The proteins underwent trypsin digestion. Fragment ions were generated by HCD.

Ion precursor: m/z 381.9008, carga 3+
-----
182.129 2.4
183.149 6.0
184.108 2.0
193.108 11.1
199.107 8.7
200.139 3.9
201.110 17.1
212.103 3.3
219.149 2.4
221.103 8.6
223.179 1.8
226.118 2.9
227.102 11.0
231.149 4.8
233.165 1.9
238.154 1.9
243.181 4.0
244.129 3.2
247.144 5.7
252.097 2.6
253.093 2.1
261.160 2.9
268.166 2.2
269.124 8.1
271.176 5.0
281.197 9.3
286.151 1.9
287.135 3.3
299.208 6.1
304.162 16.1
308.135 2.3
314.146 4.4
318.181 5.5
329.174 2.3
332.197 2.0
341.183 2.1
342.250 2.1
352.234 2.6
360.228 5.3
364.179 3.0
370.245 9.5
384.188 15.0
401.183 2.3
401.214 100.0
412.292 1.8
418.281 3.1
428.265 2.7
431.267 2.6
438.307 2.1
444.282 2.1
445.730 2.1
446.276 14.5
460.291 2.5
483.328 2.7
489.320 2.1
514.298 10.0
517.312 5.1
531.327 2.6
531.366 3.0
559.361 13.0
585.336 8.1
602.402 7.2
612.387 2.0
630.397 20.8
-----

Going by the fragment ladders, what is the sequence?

The uncharged mass of the precursor at m/z 381.9008 (3+) is 1142.681 Da.

The y series is read from the C-terminus and starts from water plus a proton (19.018):
y2 304.162: +285.144 = a gap that could be E + R, or V + W
y3 401.214: +97.052 = P
y4 514.298: +113.084 = L/I
y5 585.336: +71.038 = A
Taking the last y ion from MH+ leaves 558.35 = a gap of unknown composition

From the N-terminus, the b series, with one proton (1.007) as its origin:
b2 200.139: +199.132 = a gap that could be A + K
b3 299.208: +99.069 = V
b4 446.276: +147.068 = F
b5 559.361: +113.085 = L/I
b6 630.397: +71.036 = A

Result: [199.132 Da]VFLALP[285.144 Da], incomplete where a mass is shown. Mass does not tell L from I, so L stands for either.

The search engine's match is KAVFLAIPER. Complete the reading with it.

KA weighs 199.132, for the gap of 199.132.
ER weighs 285.144, for the gap of 285.144.
Calculated mass 1142.681 Da; observed 1142.681 Da.

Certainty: secure
Peak identities: y2+ 304.162, y3+ 401.214, y3++ 201.110, y4+ 514.298, y5+ 585.336, b2+ 200.139, b3+ 299.208, b4+ 446.276, b5+ 559.361, b6+ 630.397, y2-H2O+ 286.151, y2-NH3+ 287.135, y3-NH3+ 384.188, b2-H2O+ 182.129, b3-H2O+ 281.197, b4-H2O+ 428.265, b5-H2O++ 271.176, b6-H2O+ 612.387, a4+ 418.281, a5+ 531.366, a6+ 602.402, int. PE-CO 199.107, int. VF-CO 219.149, int. PE 227.102, int. FL-CO 233.165, int. VF 247.144, int. FL 261.160, int. AVF 318.181, int. FLA 332.197, int. VFL 360.228, int. AVFL 431.267